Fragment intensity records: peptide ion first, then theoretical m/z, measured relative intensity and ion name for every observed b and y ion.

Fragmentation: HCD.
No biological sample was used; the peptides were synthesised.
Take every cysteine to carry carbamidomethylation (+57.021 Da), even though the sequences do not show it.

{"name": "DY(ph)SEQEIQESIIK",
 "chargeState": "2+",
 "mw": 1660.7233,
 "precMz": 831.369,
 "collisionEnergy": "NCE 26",
 "mz_array": [147.113,260.197,359.064,373.281,446.096,460.313,575.138,589.356,703.197,717.414,830.498,832.240,945.324,959.541,1073.382,1087.599,1202.425,1216.642,1303.674],
 "intensity_array": [0.27,0.31,1.00,0.06,0.40,0.30,0.26,0.34,0.23,0.85,0.64,0.36,0.19,0.70,0.06,0.61,0.09,0.19,0.51],
 "ion": ["y1","y2","b2","y3","b3","y4","b4","y5","b5","y6","y7","b6","b7","y8","b8","y9","b9","y10","y11"]}

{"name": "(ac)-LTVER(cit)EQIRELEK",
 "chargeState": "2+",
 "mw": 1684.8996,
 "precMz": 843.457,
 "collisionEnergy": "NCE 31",
 "mz_array": [147.113,257.150,276.155,356.218,389.239,485.261,518.282,522.788,584.820,601.330,649.341,665.852,674.383,715.386,765.910,771.388,787.467,915.526,1044.568,1168.632,1201.654,1297.675,1330.696,1410.759,1429.765,1539.801],
 "intensity_array": [0.42,0.96,0.32,0.53,0.19,0.39,0.12,0.05,0.05,0.15,0.05,0.16,0.55,0.19,0.23,0.04,0.32,0.42,1.00,0.05,0.27,0.13,0.31,0.14,0.06,0.13],
 "ion": ["y1","b2","y2","b3","y3","b4","y4","y8++","b9++","y9++","b10++","y10++","y5","y11++","y12++","b6","y6","y7","y8","b9","y9","b10","y10","b11","y11","b12"]}

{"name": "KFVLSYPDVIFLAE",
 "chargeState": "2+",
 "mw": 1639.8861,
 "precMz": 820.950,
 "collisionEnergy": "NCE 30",
 "mz_array": [148.060,219.098,276.171,332.182,375.239,475.753,479.250,488.323,525.287,575.355,581.829,592.334,655.363,711.905,738.419,747.424,903.482,950.498,1049.567,1066.546,1162.651,1309.719,1422.803],
 "intensity_array": [0.30,0.79,0.03,0.24,0.07,0.04,0.15,0.18,0.36,0.16,0.46,0.05,0.28,0.06,0.36,0.02,0.07,0.19,0.84,0.01,1.00,0.42,0.08],
 "ion": ["y1","y2","b2","y3","b3","b8++","y4","b4","b9++","b5","b10++","y5","b11++","b12++","b6","b13++","y8","b8","b9","y9","b10","b11","b12"]}

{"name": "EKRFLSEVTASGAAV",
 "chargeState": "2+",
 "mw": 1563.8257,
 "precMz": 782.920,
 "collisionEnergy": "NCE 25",
 "mz_array": [189.123,317.182,404.214,475.251,545.798,576.299,581.317,624.833,653.344,674.398,675.367,688.862,718.399,724.381,890.473,989.541,1090.589,1161.626,1248.658,1305.680,1376.717],
 "intensity_array": [0.09,0.05,0.09,0.04,0.05,0.06,0.09,0.17,0.28,0.06,0.13,0.97,0.02,1.00,0.06,0.13,0.07,0.18,0.06,0.05,0.05],
 "ion": ["y2","y4","y5","y6","b9++","y7","b10++","b11++","b12++","b5","y8","b13++","y14++","b14++","b7","b8","b9","b10","b11","b12","b13"]}

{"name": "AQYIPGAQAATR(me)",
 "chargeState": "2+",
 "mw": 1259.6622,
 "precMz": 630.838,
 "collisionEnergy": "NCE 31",
 "mz_array": [189.135,200.103,363.166,393.217,449.759,476.250,560.315,630.325,688.374,785.426,898.510,1061.574],
 "intensity_array": [0.02,0.36,0.42,0.11,0.02,0.02,0.01,0.03,0.03,1.00,0.06,0.11],
 "ion": ["y1","b2","b3","y8++","y9++","b4","y5","b6","y7","y8","y9","y10"]}

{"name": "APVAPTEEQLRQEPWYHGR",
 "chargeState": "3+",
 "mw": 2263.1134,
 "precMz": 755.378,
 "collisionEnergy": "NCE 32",
 "mz_array": [169.097,175.119,232.140,268.166,339.203,369.199,532.263,614.802,671.344,735.373,799.895,815.395,864.416,914.940,944.437,963.466,998.985,1048.519,1072.496,1097.045],
 "intensity_array": [0.21,0.03,0.02,0.27,0.12,0.02,0.02,0.02,0.01,0.04,0.08,0.13,0.04,0.11,0.02,1.00,0.57,0.30,0.02,0.02],
 "ion": ["b2","y1","y2","b3","b4","y3","y4","y9++","y10++","y11++","y12++","y6","y13++","y14++","y7","y15++","y16++","y17++","y8","y18++"]}

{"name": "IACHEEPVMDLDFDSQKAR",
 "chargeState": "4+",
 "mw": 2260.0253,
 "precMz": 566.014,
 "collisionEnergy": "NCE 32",
 "mz_array": [175.119,185.128,246.156,295.174,306.134,352.688,370.655,374.251,419.182,426.222,442.543,468.716,482.218,483.736,502.310,507.917,540.278,589.342,591.750,597.791,611.261,639.632,663.311,692.975,704.369,712.846,716.654,740.303,761.372,825.893,837.356,851.437,890.415,936.424,958.944,966.464,1079.548,1182.492,1194.575,1325.615],
 "intensity_array": [0.12,0.18,0.16,0.10,0.01,0.06,0.12,0.12,0.68,0.42,0.02,0.05,0.08,0.44,0.10,0.13,0.53,0.42,0.02,0.80,0.17,0.09,1.00,0.05,0.48,0.12,0.09,0.76,0.14,0.02,0.12,0.43,0.04,0.28,0.03,0.50,0.12,0.01,0.13,0.05],
 "ion": ["y1","b2","y2","y5++","b5++","y6++","b6++","y3","b7++","y7++","y11+++","b8++","b4","y8++","y4","y13+++","y9++","y5","b10++","y10++","b5","y16+++","y11++","y17+++","y6","y12++","y18+++","b6","y13++","y14++","b7","y7","y15++","b8","y16++","y8","y9","b10","y10","y11"]}

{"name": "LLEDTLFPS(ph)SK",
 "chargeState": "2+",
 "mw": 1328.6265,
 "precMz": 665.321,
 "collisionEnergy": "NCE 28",
 "mz_array": [147.113,227.175,356.218,401.143,471.245,498.196,572.293,645.264,685.377,758.348,832.445,859.396,974.423,1103.466],
 "intensity_array": [0.10,1.00,0.14,0.06,0.07,0.47,0.16,0.37,0.18,0.11,0.07,0.15,0.30,0.40],
 "ion": ["y1","b2","b3","y3","b4","y4","b5","y5","b6","y6","b7","y7","y8","y9"]}

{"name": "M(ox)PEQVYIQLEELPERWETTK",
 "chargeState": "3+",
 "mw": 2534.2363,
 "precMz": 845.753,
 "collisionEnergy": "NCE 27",
 "mz_array": [147.113,245.095,248.160,349.208,374.138,502.197,523.767,580.309,601.265,644.830,709.352,764.328,765.894,829.923,877.412,886.465,967.997,1005.471,1017.531,1046.526,1081.560,1146.081,1159.611,1194.608],
 "intensity_array": [0.04,0.19,0.04,0.08,0.15,0.12,0.08,0.12,0.15,0.04,0.08,0.08,0.12,0.27,0.04,0.31,1.00,0.08,0.42,0.27,0.42,0.27,0.04,0.15],
 "ion": ["y1","b2","y2","y3","b3","b4","y8++","y9++","b5","y10++","y11++","b6","y12++","y13++","b7","y14++","y15++","b8","y16++","y8","y17++","y18++","y9","y19++"]}

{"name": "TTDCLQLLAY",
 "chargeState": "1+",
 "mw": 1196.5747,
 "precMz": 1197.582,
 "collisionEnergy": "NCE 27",
 "mz_array": [253.118,318.130,366.202,478.160,591.244,607.345,719.303,720.429,832.387,945.471,1016.508],
 "intensity_array": [0.02,0.03,0.02,0.10,0.24,0.10,0.53,0.01,1.00,0.71,0.52],
 "ion": ["y2","b3","y3","b4","b5","y5","b6","y6","b7","b8","b9"]}

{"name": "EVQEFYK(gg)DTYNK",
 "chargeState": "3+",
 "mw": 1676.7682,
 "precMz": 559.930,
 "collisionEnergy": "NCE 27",
 "mz_array": [147.113,229.118,261.156,263.137,320.650,357.177,424.219,441.719,486.219,523.251,525.267,577.262,596.785,633.288,640.294,661.307,725.336,774.870,796.351,882.432,1045.495,1192.563,1321.606],
 "intensity_array": [0.16,0.11,0.32,0.02,0.01,0.06,0.29,0.72,0.06,0.87,0.40,0.01,0.47,0.05,1.00,0.18,0.14,0.02,0.01,0.22,0.12,0.06,0.01],
 "ion": ["y1","b2","y2","y4++","y5++","b3","y3","y6++","b4","y7++","y4","b8++","y8++","b5","y5","y9++","y10++","y11++","b6","y6","y7","y8","y9"]}

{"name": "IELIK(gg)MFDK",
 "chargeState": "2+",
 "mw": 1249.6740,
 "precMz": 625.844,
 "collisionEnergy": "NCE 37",
 "mz_array": [147.113,243.134,262.140,356.218,391.697,409.208,448.239,540.249,782.387,895.471,1008.555,1137.597],
 "intensity_array": [0.16,1.00,0.21,0.22,0.02,0.31,0.03,0.48,0.73,0.36,0.39,0.20],
 "ion": ["y1","b2","y2","b3","y5++","y3","y6++","y4","y5","y6","y7","y8"]}

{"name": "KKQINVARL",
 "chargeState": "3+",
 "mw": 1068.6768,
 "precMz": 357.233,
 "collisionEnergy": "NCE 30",
 "mz_array": [129.102,132.102,193.132,229.658,257.197,288.203,359.240,385.256,458.309,469.798,471.298,498.340,572.352,612.383,685.436,813.494],
 "intensity_array": [0.21,0.02,0.01,0.03,0.04,0.09,1.00,0.07,0.73,0.01,0.08,0.06,0.35,0.03,0.06,0.03],
 "ion": ["b2++","y1","b3++","y4++","b2","y2","y3","b3","y4","b8++","y8++","b4","y5","b5","y6","y7"]}